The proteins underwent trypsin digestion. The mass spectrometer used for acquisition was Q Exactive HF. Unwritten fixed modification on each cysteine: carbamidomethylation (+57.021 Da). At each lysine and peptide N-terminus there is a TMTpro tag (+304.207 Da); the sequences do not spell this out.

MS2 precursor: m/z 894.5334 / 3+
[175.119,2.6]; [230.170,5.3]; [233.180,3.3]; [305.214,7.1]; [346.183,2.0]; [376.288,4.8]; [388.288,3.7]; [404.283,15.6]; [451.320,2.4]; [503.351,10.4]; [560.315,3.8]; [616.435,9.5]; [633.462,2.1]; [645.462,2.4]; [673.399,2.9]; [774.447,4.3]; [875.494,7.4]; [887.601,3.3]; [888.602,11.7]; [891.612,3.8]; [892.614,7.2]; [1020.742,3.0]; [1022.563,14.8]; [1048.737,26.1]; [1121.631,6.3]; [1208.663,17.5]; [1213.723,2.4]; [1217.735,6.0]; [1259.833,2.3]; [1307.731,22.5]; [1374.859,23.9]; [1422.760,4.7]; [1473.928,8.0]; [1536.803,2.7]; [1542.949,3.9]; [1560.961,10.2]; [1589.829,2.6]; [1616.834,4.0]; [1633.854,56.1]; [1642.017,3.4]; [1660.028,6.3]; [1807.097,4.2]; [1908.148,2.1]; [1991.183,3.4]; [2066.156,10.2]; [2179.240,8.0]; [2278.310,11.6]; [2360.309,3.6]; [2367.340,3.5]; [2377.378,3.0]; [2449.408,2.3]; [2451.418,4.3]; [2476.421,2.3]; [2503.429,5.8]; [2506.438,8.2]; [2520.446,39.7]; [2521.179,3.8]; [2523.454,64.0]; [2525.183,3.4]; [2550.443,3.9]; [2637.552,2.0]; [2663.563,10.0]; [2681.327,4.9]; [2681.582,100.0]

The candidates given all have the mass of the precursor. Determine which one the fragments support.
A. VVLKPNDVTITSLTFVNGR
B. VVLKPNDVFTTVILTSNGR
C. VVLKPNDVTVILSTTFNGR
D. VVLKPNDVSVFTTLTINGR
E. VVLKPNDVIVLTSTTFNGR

Candidate D. Matches (b and y ions) = 17 for A, 17 for B, 17 for C, 27 for D and 17 for E.

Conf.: almost certain
Labelled peaks: [(175.119, "y1"), (305.214, "intact tag"), (346.183, "y3"), (376.288, "a1"), (404.283, "b1"), (503.351, "b2"), (560.315, "y5"), (616.435, "b3"), (645.462, "internal VLK"), (673.399, "y6"), (774.447, "y7"), (875.494, "y8"), (1020.742, "a4"), (1022.563, "y9"), (1048.737, "b4"), (1121.631, "y10"), (1208.663, "y11"), (1259.833, "b6"), (1307.731, "y12"), (1374.859, "b7"), (1422.760, "y13"), (1473.928, "b8"), (1536.803, "y14"), (1542.949, "b9-H2O"), (1560.961, "b9"), (1616.834, "y15-NH3"), (1633.854, "y15"), (1642.017, "b10-H2O"), (1660.028, "b10"), (1807.097, "b11"), (1908.148, "b12"), (1991.183, "b13-H2O"), (2066.156, "y16"), (2179.240, "y17"), (2278.310, "y18"), (2681.582, "parent")]